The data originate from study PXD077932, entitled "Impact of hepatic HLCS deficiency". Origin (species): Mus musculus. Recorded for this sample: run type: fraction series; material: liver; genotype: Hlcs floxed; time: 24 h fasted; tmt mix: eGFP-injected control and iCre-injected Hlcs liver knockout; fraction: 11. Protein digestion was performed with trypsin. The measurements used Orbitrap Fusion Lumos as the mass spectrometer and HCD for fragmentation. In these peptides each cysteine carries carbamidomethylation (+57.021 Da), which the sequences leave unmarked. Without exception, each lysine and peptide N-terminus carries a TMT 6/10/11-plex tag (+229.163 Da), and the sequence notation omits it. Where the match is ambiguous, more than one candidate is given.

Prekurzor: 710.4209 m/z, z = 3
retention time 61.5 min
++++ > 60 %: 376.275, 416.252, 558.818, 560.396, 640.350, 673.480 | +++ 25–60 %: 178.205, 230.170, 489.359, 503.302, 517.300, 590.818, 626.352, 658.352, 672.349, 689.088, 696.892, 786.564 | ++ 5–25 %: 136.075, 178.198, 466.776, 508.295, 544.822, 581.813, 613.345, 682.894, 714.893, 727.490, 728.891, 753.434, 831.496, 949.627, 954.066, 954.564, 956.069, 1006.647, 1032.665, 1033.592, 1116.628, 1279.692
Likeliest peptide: KEDTTM(ox)YLLALK
Estimated probability: 99%
Lower-ranked matches: none in contention
PTMs: oxidation on M6 | Formula: C88[13C]12H168N17[15N]3O27S | Calculated monoisotopic mass: 2128.2422 Da | Explained intensity: 62% | Bonds covered: 9 of 11 | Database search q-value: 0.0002 | Protein match: Microsomal triglyceride transfer protein large subunit (Mttp, O08601) | Measured neutral mass: 2128.241 Da | Residues the ladder does not order: K1-D3
Annotated peaks: 136.075 [immonium Y] | 230.170 [tag ion] | 376.275 [y1] | 416.252 [b3(2+)] | 466.776 [b4(2+)] | 489.359 [y2] | 508.295 [b5-H2O(2+)] | 517.300 [b5(2+)] | 560.396 [y3] | 581.813 [b6-H2O(2+)] | 590.818 [b6(2+)] | 672.349 [b7(2+)] | 673.480 [y4] | 689.088 [precursor-CH4SO(3+)] | 728.891 [b8(2+)] | 786.564 [y5] | 831.496 [b3] | 949.627 [y6] | 1032.665 [y7-CH4SO] | 1033.592 [b5] | 1116.628 [b6-CH4SO] | 1279.692 [b7-CH4SO]